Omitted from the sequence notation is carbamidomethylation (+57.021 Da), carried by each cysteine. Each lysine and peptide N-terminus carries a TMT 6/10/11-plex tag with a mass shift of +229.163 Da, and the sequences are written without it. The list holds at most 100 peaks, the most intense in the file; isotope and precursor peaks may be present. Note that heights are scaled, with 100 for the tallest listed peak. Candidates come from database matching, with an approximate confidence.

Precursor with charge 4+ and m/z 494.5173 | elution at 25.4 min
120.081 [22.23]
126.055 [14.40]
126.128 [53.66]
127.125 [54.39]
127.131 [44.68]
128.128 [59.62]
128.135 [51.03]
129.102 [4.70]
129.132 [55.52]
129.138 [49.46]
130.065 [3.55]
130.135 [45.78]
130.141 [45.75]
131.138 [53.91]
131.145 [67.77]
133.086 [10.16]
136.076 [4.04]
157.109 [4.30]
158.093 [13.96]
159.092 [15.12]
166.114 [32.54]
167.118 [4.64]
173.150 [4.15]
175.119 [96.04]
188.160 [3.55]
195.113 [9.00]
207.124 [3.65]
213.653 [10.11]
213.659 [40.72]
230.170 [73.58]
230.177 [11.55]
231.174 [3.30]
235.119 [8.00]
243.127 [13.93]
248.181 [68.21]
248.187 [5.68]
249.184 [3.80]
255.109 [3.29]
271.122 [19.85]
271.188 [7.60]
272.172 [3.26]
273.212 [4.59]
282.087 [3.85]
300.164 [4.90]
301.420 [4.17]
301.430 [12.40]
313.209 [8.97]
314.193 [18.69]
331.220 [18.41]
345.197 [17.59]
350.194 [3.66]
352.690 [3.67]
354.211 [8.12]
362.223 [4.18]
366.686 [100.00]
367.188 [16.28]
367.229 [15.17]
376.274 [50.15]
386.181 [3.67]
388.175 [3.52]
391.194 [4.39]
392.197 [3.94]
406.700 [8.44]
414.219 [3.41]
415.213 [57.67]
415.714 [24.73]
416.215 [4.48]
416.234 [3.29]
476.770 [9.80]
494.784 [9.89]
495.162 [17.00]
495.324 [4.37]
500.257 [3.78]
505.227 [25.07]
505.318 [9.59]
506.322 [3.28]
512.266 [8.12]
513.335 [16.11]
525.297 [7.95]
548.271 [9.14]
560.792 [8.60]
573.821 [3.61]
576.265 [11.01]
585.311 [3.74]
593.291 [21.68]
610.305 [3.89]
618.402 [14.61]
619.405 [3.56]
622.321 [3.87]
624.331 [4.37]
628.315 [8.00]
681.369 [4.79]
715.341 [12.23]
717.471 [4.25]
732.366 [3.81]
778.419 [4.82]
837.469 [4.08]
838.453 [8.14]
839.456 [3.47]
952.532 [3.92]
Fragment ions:
ion	m/z
b4^2	366.686
y1	175.119
whole tag	230.170
tag reporter	131.145
tag reporter	128.128
b5^2	415.213
tag reporter	129.132
tag reporter	127.125
tag reporter	131.138
tag reporter	126.128
tag reporter	128.135
tag reporter	129.138
tag reporter	130.135
tag reporter	130.141
tag reporter	127.131
y2^2	166.114
b2	505.227
b5^2 M+1	415.714
y2-NH3	314.193
y2	331.220
b1	345.197
b4^2 M+1	367.188
y1-NH3	158.093
b4-NH3	715.341
b3	576.265
y8^2	476.770
a3	548.271
internal PP	195.113
y2-H2O	313.209
b8^2	560.792
b5-NH3^2	406.700
y7-NH3	838.453
b7^2	512.266
y5-NH3	628.315
y9^2	525.297
internal PLQADR	681.369
internal PP-CO	167.118
b5^2 M+2	416.215
y1-H2O	157.109
y7-H2O	837.469
y8	952.532
internal PPLQAD	622.321
b4	732.366
y4-NH3	500.257
y10^2	573.821
internal CAR	388.175
y7-NH3 M+1	839.456
whole tag M+1	231.174
Top candidate: DCARPPPPPLQADRR
Reliability: 0.99
Mods: only the fixed ones; Precursor mass error: -1.0 ppm; Intensity explained: 70%; Bond coverage: 10 of 14; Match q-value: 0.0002; Source protein: HECT domain E3 ubiquitin protein ligase 4 (Hectd4, E9Q2E4); Neutral mass: 1974.040 Da; Residues the ladder does not order: P9-D13

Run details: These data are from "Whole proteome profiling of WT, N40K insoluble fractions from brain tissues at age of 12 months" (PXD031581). Taxon: Mus musculus. Sample details: run type: fraction series; material: hippocampus; time: 12 months of age; extract: RIPA-insoluble fraction (8 M urea, 2% SDS); tmt mix: wild type and N40K transgenic; fraction: 28. Proteolytic enzyme: trypsin. Fragmentation was carried out by HCD, with Q Exactive HF as the instrument.